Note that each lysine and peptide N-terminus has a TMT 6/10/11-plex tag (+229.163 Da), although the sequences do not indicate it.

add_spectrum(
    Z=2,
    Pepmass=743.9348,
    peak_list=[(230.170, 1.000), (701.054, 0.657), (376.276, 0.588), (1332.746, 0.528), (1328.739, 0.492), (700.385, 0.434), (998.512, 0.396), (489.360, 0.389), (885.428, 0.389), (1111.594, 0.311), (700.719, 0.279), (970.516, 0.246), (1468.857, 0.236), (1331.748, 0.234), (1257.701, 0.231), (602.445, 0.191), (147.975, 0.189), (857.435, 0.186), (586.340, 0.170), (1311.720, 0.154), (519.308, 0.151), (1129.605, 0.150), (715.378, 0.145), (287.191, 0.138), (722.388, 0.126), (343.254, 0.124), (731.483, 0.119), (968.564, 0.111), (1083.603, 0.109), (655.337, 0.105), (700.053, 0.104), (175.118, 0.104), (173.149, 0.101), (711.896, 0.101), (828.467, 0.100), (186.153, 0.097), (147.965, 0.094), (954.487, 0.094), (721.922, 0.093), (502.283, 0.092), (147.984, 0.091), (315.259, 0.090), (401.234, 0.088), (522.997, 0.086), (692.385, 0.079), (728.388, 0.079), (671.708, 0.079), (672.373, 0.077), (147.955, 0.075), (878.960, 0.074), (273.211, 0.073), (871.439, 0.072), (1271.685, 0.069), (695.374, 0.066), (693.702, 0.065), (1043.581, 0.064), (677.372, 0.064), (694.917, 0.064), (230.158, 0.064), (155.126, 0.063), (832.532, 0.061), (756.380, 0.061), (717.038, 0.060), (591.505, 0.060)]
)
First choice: GNTH(ox)TEILK
Estimated confidence: probable, 90%
PTMs: oxidation on H4
Calculated mass: 1485.8557 Da
Bond coverage: 8 of 8
Protein: Alpha-1-antiproteinase (SERPINA1, P34955)
Taxon: Bos taurus
Order not fixed by the main ion series: none
Matched peaks: 230.170 (intact tag) | 287.191 (b1) | 376.276 (y1) | 401.234 (b2) | 489.360 (y2) | 502.283 (b3) | 602.445 (y3) | 655.337 (b4) | 728.388 (a5) | 731.483 (y4) | 756.380 (b5) | 832.532 (y5) | 857.435 (a6) | 885.428 (b6) | 968.564 (y6-NH3) | 970.516 (a7) | 998.512 (b7) | 1083.603 (a8) | 1111.594 (b8)

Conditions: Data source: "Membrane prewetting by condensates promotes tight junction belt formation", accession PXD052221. The sample was prepared from Canis lupus familiaris. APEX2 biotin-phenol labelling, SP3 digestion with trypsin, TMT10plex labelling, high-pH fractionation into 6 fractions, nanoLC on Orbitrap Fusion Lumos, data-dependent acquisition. Enzyme: trypsin. Mass spectrometer: Orbitrap Fusion Lumos.